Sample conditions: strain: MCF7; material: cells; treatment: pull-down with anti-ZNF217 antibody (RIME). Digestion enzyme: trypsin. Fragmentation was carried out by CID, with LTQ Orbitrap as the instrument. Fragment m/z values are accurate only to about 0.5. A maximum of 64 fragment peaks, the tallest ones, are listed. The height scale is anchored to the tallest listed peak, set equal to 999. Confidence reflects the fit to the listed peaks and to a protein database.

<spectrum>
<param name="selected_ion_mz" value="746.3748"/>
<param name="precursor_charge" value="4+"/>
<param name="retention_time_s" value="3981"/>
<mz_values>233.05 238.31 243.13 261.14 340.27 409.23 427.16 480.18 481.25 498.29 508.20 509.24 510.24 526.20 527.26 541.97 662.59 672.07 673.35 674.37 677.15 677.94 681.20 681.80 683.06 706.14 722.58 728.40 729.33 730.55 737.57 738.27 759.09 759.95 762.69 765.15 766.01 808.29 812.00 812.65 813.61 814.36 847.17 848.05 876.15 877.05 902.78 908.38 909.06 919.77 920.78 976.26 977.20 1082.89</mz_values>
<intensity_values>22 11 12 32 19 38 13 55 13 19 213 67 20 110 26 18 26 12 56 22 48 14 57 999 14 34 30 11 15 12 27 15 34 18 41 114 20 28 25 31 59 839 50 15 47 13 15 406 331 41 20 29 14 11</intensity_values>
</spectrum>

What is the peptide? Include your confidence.
EMPSVFQNVLGSAVLSPAHKDTQDFHK
Match probability: 99%
Other contenders: none found

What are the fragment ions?
233.05 (a2); 261.14 (b2); 526.20 (b5-18); 527.26 (b5-18 isotope); 673.35 (b6-18); 762.69 (y13^2); 765.15 (y21^3); 812.00 (y14^2); 908.38 (y25^3); 919.77 (y17^2); 976.26 (y18^2)

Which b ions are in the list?
b2.

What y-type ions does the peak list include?
y13, y14, y17, y18, y21 and y25.

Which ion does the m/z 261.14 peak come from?
The m/z 261.14 peak is b2, meaning the first 2 residues (EM), charge 1+.